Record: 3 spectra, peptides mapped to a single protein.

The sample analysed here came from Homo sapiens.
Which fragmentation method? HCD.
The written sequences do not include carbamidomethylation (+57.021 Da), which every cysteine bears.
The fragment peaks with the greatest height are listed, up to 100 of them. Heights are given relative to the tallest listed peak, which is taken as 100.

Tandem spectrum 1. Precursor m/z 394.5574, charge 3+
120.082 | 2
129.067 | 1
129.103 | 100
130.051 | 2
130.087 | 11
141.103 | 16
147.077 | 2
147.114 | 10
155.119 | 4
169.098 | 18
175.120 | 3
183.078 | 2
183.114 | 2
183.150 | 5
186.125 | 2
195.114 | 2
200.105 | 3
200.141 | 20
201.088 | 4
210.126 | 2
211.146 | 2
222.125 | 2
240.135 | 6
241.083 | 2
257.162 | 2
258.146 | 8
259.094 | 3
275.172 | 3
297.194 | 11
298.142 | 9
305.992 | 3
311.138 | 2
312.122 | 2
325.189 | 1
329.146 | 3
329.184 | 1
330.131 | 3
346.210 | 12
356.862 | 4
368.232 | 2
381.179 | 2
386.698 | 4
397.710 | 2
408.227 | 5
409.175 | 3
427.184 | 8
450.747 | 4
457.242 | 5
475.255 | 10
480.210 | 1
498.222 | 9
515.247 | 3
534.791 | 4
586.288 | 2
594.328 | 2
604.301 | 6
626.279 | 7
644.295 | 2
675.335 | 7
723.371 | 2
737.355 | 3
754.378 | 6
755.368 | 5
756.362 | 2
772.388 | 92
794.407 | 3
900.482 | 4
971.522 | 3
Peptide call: LPAKPAEEAQK
Match confidence: 99%
Assigned peaks: 129.103 = y1-18, 772.388 = y7, 200.141 = AK internal, 169.098 = PA internal, 141.103 = PA-28 internal, 346.210 = y3, 297.194 = PAK internal, 130.087 = y1-17, 147.114 = y1, 475.255 = y4, 298.142 = PAE internal, 498.222 = PAEEA internal, 427.184 = PAEE internal, 258.146 = y2-17, 626.279 = PAEEAQ internal, 675.335 = y6, 754.378 = y7-18, 604.301 = y5, 755.368 = y7-17, 183.150 = a2, 457.242 = y4-18, 900.482 = y8, 534.791 = y10^2, 356.862 = y10^3, 386.698 = y7^2, 201.088 = AE internal, 450.747 = y8^2, 330.131 = AEE internal, 275.172 = y2, 200.105 = AQ internal, 971.522 = y9, 329.146 = EAQ internal, 259.094 = EE internal, 257.162 = y2-18, 183.078 = AE-18 internal, 586.288 = y5-18, 241.083 = EE-18 internal, 312.122 = AEE-18 internal, 368.232 = AKPA internal, 311.138 = EAQ-18 internal, 594.328 = PAKPAE internal, 211.146 = b2, 329.184 = y3-17

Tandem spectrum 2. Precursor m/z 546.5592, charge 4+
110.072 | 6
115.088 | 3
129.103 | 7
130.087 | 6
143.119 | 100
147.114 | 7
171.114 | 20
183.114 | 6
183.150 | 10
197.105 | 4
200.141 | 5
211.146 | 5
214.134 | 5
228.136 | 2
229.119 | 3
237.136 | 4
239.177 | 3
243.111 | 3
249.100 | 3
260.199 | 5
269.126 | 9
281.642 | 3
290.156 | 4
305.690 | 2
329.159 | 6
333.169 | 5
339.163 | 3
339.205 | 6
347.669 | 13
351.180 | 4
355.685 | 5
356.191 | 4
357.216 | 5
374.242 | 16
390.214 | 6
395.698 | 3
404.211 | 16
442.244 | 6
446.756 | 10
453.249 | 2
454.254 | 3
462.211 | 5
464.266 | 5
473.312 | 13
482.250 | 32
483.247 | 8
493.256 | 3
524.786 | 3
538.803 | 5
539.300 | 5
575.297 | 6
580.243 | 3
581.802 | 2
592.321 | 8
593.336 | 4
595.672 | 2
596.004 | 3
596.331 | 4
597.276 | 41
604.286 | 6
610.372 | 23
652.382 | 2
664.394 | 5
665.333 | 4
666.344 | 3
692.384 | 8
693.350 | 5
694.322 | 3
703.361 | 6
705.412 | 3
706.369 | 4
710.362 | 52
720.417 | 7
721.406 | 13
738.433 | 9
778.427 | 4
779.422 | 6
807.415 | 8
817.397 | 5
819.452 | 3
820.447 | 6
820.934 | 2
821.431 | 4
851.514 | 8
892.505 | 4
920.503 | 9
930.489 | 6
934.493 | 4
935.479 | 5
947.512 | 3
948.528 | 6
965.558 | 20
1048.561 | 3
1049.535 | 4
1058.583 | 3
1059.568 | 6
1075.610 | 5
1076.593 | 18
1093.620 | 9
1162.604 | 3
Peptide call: GILDGRPGNPLQNLQHVNLK
Match confidence: 99%
Assigned peaks: 143.119 = a2, 610.372 = y5, 965.558 = y8, 171.114 = b2, 1076.593 = y9-17, 374.242 = y3, 473.312 = y4, 721.406 = y6-17, 738.433 = y6, 1093.620 = y9, 269.126 = PGN internal, 692.384 = b7-17, 851.514 = y7, 129.103 = y1-18, 147.114 = y1, 948.528 = y8-17, 110.072 = imm. H, 329.159 = DGR internal, 442.244 = LDGR internal, 130.087 = y1-17, 339.205 = PLQ internal, 539.300 = y9-17^2 iso1, 260.199 = y2, 538.803 = y9-17^2, 357.216 = y3-17, 464.266 = HVNL internal, 351.180 = HVN internal, 778.427 = b15-18^2, 493.256 = NLQH internal, 596.004 = y16^3 iso1, 595.672 = y16^3, 305.690 = y5^2, 652.382 = y11^2, 453.249 = NPLQ internal

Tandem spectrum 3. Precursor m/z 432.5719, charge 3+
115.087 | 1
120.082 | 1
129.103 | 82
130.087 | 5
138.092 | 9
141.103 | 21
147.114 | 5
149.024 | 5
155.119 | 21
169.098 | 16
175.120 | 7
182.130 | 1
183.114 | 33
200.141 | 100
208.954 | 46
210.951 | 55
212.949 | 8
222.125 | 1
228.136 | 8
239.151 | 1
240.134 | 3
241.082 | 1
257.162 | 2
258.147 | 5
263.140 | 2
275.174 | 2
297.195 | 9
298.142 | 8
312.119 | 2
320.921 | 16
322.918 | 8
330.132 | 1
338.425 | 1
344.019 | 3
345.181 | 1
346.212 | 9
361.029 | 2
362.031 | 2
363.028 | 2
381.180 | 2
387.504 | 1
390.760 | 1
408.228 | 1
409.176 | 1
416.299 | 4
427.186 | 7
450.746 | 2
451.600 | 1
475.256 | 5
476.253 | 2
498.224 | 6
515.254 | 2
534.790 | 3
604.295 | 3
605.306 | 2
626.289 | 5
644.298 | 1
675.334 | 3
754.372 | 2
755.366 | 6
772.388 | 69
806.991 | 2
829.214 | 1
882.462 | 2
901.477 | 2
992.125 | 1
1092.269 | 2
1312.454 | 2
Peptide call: NLPAKPAEEAQK
Match confidence: 99%
Assigned peaks: 200.141 = a2, 129.103 = y1-18, 772.388 = y7, 138.092 = y2^2, 346.212 = y3, 297.195 = a3, 228.136 = b2, 298.142 = PAE internal, 427.186 = PAEE internal, 755.366 = y7-17, 498.224 = PAEEA internal, 147.114 = y1, 130.087 = y1-17, 258.147 = y2-17, 475.256 = y4, 675.334 = y6, 604.295 = y5, 534.790 = y10^2, 754.372 = y7-18, 257.162 = y2-18, 882.462 = y8-18, 450.746 = y8^2, 312.119 = AEE-18 internal, 275.174 = y2, 330.132 = AEE internal

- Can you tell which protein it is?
  TBC1 domain family member 14 (TBC1D14, Q9P2M4).

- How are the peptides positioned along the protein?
  GILDGRPGNPLQNLQHVNLK (17-36), NLPAKPAEEAQK (322-333), LPAKPAEEAQK (323-333).

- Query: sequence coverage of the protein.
  Together they cover 32 out of 693 residues (5%).